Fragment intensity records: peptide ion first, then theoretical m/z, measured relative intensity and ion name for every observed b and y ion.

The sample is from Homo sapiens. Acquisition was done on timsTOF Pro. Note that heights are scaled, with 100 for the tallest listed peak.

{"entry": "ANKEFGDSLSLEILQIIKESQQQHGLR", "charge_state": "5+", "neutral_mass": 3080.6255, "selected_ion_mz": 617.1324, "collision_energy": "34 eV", "mz_values": [345.224,381.674,443.225,482.283,541.771,605.818,610.342,647.315,662.360,718.902,738.401,762.342,782.931,839.473,849.374,866.459,953.491,1049.490,1082.534,1162.574,1210.629], "intensity_values": [50,100,56,68,66,63,71,50,69,59,37,17,62,63,65,35,52,34,47,35,19], "ion": ["y_3","b_7++","b_4","y_4","y_9++","y_10++","y_5","b_6","y_11++","y_12++","y_6","b_7","y_13++","y_14++","b_8","y_7","y_8","b_10","y_9","b_11","y_10"]}

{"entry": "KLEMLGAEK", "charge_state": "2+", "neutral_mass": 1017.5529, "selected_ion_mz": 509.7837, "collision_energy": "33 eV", "mz_values": [347.193,404.214,502.269,517.298,648.339,672.375,743.412,777.381,890.465], "intensity_values": [100,83,95,76,47,52,42,62,60], "ion": ["y_3","y_4","b_4","y_5","y_6","b_6","b_7","y_7","y_8"]}

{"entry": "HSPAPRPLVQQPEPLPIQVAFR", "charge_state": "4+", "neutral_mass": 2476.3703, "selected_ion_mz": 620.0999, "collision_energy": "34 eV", "mz_values": [415.748,428.743,478.277,492.293,606.336,620.352,719.383,733.436,830.488,1040.625], "intensity_values": [94,47,100,74,56,79,92,25,41,76], "ion": ["y_7++","b_8++","b_9++","y_4","b_11++","y_5","b_13++","y_6","y_7","y_9"]}

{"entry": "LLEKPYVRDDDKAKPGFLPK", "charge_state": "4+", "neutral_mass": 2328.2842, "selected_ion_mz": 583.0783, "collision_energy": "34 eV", "mz_values": [291.186,329.700,356.218,357.250,493.313,504.318,561.340,658.392,665.854,743.904,843.497,923.497,985.619], "intensity_values": [68,76,89,25,100,49,49,46,44,52,61,56,57], "ion": ["b_5++","y_6++","b_3","y_3","y_9++","y_4","y_5","y_6","y_12++","y_13++","b_7","y_16++","y_9"]}

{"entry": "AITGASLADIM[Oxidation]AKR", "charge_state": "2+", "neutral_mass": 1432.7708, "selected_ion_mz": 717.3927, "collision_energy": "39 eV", "mz_values": [286.176,374.251,414.235,501.267,521.286,634.370,685.388,749.397,800.415,820.435,933.519,1020.551,1060.534,1148.609,1249.657], "intensity_values": [82,71,50,20,19,69,42,86,100,44,31,58,58,39,38], "ion": ["b_3","y_3","b_5","b_6","y_4","y_5","b_8","y_6","b_9","y_7","y_8","y_9","b_11","y_11","y_12"]}

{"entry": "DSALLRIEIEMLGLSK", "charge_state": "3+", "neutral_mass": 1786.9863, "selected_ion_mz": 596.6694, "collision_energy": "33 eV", "mz_values": [234.145,404.250,644.868,648.375,656.373,701.410,757.952,777.417,898.499,1011.583], "intensity_values": [94,100,88,86,52,84,52,12,82,37], "ion": ["y_2","y_4","y_11++","y_6","b_6","y_12++","y_13++","y_7","b_8","b_9"]}

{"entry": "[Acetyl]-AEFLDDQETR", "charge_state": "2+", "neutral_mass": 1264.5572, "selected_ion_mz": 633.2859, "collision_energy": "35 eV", "mz_values": [243.098,390.166,405.209,533.268,648.295,763.322,876.406,1023.474], "intensity_values": [56,89,71,67,52,100,36,44], "ion": ["b_2","b_3","y_3","y_4","y_5","y_6","y_7","y_8"]}

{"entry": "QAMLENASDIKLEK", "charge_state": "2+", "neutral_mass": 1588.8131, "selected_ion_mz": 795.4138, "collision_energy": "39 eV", "mz_values": [331.143,573.270,630.419,745.445,758.350,832.477,903.515,1017.557,1146.600,1259.684,1390.725], "intensity_values": [68,45,61,37,58,71,46,100,34,67,32], "ion": ["b_3","b_5","y_5","y_6","b_7","y_7","y_8","y_9","y_10","y_11","y_12"]}

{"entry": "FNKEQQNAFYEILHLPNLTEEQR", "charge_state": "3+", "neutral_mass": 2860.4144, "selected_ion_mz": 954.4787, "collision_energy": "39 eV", "mz_values": [303.178,519.256,647.315,675.362,775.373,877.957,938.473,951.491,986.490,1099.574,1108.061,1172.090,1625.796], "intensity_values": [85,52,54,95,55,77,100,60,48,23,26,59,21], "ion": ["y_2","b_4","b_5","y_11++","b_6","y_14++","b_15++","y_15++","y_8","y_9","y_18++","y_19++","b_13"]}

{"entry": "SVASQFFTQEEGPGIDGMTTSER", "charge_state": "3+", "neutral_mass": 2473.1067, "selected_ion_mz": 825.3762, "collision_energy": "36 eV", "mz_values": [187.108,258.145,304.162,345.177,391.194,473.235,492.241,505.235,582.272,593.289,610.782,620.304,675.304,724.329,767.372,781.351,803.854,854.378,868.420,896.378,927.912,1001.447,1009.462,1066.483,1125.521,1163.536,1220.558,1254.564,1311.585], "intensity_values": [25,42,27,39,32,30,30,35,100,39,50,43,37,31,24,40,44,32,26,58,41,35,29,8,11,18,22,12,8], "ion": ["b_2","b_3","y_2","b_4","y_3","b_5","y_4","y_9++","y_11++","y_5","y_12++","b_6","y_13++","y_6","b_7","y_7","y_15++","y_16++","b_8","y_8","y_17++","y_18++","y_9","y_10","b_10","y_11","y_12","b_11","b_12"]}

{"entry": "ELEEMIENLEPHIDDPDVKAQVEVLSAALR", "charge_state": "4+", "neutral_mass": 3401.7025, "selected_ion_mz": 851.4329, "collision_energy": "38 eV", "mz_values": [359.240,372.177,501.219,517.309,630.393,632.260,692.420,729.462,745.344,798.459,855.973,858.504,913.486,957.573,970.028,988.429,1085.631,1087.084,1101.513,1151.605,1156.668], "intensity_values": [84,58,94,28,46,32,99,78,52,68,100,28,59,69,63,72,44,85,36,52,61], "ion": ["y_3","b_3","b_4","y_5","y_6","b_5","y_13++","y_7","b_6","y_15++","y_16++","y_8","y_17++","y_9","y_18++","b_8","y_10","y_20++","b_9","y_21++","y_11"]}

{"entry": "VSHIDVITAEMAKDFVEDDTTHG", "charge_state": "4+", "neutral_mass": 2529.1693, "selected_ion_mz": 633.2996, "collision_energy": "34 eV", "mz_values": [314.146,324.167,415.194,437.251,530.221,552.278,645.247,651.346,733.317,755.882,764.430,774.290,797.838,833.357,873.358,878.951,883.881,1135.454,1594.669], "intensity_values": [47,64,16,53,65,65,100,90,56,90,69,35,72,38,53,99,80,29,32], "ion": ["y_3","b_3","y_4","b_4","y_5","b_5","y_6","b_6","y_13++","b_14++","b_7","y_7","y_14++","y_15++","y_8","b_16++","y_16++","y_10","y_14"]}

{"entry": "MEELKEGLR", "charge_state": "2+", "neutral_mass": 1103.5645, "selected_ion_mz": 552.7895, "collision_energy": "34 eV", "mz_values": [261.090,345.224,390.133,474.267,602.362,631.312,715.446,760.355,844.489,973.531], "intensity_values": [19,74,73,21,73,100,94,65,37,42], "ion": ["b_2","y_3","b_3","y_4","y_5","b_5","y_6","b_6","y_7","y_8"]}